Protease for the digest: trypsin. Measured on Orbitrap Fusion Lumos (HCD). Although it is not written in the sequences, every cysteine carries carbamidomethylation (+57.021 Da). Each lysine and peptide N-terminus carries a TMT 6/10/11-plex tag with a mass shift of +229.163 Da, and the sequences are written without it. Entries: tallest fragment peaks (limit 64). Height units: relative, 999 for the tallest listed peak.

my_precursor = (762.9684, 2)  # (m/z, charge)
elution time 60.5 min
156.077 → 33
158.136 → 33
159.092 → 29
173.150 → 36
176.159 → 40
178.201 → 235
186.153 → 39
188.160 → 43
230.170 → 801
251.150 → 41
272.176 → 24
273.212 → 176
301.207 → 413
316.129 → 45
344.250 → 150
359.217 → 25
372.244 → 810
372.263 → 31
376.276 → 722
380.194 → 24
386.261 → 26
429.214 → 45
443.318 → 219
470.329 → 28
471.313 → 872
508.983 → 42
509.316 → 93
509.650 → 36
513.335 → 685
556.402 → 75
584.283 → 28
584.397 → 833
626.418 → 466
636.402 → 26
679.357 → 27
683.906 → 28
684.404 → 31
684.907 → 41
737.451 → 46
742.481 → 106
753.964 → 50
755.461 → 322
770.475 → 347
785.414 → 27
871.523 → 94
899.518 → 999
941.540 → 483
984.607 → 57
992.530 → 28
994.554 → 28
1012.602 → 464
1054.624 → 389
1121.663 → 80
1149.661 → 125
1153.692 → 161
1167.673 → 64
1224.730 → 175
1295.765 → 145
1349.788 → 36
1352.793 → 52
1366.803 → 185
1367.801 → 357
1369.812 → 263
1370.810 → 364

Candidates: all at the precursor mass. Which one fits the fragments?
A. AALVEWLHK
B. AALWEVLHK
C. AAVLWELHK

Which one? C, AAVLWELHK.

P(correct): 99%
Identified fragments:
376.276  y1+
513.335  y2+
626.418  y3+
755.461  y4+
941.540  y5+
1054.624  y6+
1153.692  y7+
1224.730  y8+
301.207  b1+
372.244  b2+
471.313  b3+
584.397  b4+
770.475  b5+
899.518  b6+
1012.602  b7+
1149.661  b8+
737.451  y4-H2O+
273.212  a1+
344.250  a2+
443.318  a3+
556.402  a4+
742.481  a5+
871.523  a6+
984.607  a7+
1121.663  a8+
753.964  p-H2O++
251.150  internal LH
316.129  internal WE
380.194  internal ELH
429.214  internal LWE
159.092  immonium W
230.170  cleaved tag